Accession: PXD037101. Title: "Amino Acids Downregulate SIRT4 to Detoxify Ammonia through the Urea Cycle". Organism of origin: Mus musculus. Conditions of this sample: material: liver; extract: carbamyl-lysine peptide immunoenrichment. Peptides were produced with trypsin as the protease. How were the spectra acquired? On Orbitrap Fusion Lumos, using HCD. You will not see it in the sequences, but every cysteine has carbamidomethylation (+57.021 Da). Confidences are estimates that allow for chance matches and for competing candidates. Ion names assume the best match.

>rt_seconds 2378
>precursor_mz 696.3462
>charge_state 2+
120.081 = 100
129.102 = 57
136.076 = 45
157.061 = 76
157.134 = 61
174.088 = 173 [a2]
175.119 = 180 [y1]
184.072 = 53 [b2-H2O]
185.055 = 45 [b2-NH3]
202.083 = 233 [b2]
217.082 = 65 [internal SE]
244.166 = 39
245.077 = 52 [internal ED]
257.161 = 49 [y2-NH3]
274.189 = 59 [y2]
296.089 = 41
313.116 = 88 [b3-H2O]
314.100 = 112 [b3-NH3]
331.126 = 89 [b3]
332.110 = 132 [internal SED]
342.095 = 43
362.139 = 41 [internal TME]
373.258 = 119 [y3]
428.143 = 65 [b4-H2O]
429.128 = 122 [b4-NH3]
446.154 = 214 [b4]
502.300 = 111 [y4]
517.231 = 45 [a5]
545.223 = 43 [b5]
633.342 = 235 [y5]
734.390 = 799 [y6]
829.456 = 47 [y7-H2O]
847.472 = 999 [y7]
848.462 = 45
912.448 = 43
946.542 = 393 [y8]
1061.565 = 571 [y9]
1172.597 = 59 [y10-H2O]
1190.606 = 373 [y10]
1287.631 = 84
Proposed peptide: NSEDVLTMEVVR
Conf.: 99%
Modifications: none; Molecular formula: C57H98N16O22S; Precursor error: +1.2 ppm; Cleavages seen: 10 of 11; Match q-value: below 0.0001; Taxon: Mus musculus; Observed mass: 1390.678 Da